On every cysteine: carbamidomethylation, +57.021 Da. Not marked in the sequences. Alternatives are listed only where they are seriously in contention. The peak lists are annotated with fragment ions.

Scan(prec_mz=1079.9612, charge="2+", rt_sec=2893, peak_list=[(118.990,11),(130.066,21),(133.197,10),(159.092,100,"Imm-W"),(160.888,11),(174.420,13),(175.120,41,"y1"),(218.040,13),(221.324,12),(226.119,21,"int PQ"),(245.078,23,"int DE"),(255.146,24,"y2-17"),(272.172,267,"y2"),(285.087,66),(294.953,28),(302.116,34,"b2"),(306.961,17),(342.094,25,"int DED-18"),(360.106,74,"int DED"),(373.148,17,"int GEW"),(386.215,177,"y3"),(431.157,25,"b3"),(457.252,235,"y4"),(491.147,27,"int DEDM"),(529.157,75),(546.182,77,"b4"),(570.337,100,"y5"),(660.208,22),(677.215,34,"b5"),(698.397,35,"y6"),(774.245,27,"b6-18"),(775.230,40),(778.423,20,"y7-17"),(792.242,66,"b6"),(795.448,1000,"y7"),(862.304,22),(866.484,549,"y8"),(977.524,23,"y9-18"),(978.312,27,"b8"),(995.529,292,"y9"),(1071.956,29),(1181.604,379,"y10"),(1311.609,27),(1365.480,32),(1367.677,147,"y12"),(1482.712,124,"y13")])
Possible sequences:
* WDEDMDGEWEAPQIANPR (almost certain, 99%)
Formula: C93H131N25O33S | Monoisotopic mass: 2157.9062 Da | Mass error: +0.8 ppm | Explained intensity: 90% | Cleavages seen: 15 of 17 | Neutral mass: 2157.908 Da | Residues whose order the peaks leave open: W1-D2, G7-E8

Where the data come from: The analysed material came from Homo sapiens. Which fragmentation method? HCD.